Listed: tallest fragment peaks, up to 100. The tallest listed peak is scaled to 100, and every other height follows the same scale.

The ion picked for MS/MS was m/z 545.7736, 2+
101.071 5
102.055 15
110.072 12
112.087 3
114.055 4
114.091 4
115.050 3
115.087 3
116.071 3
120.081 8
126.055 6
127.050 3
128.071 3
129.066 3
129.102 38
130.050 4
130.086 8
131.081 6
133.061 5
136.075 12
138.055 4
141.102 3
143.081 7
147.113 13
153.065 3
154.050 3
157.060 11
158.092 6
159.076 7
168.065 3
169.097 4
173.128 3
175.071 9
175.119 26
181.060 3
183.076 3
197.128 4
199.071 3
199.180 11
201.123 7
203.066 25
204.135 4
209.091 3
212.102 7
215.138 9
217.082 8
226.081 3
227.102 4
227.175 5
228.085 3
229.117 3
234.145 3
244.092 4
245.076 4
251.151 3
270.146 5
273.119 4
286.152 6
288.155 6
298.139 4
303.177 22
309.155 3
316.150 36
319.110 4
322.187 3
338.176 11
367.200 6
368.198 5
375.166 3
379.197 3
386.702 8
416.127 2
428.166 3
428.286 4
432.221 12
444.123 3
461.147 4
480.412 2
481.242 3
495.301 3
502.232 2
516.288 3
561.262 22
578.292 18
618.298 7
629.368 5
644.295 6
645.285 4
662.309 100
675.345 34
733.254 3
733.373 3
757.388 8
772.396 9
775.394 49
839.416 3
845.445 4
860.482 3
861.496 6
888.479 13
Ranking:
1. SDLLTEEQR (high, 99%)
Modifications: none; Molecular formula: C44H75N13O19; Precursor error: +2.2 ppm; Cleavages seen: 7 of 8; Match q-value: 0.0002; Protein match: Large subunit GTPase 1 homolog (Ns3, Q9W590); Location: 215-223; Taxon: Drosophila melanogaster; Measured neutral mass: 1089.533 Da; Order taken from the database: S1-D2
Fragment matches:
662.309 → y5
775.394 → y6
316.150 → b3
175.119 → y1
203.066 → b2
561.262 → y4
303.177 → y2
102.055 → E immonium
888.479 → y7
432.221 → y3
199.180 → internal LL-CO
215.138 → internal LT
175.071 → a2
757.388 → y6-H2O
201.123 → internal DL-CO
644.295 → y5-H2O
286.152 → y2-NH3
288.155 → a3
158.092 → y1-NH3
227.175 → internal LL
101.071 → Q immonium
197.128 → internal LT-H2O
645.285 → y5-NH3
298.139 → b3-H2O
379.197 → y6-H2O²⁺
112.087 → R-NH3 immonium
229.117 → internal DL

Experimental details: The sample comes from Drosophila melanogaster. Digestion was done with trypsin. The spectra come from Q Exactive, and fragmentation was by HCD.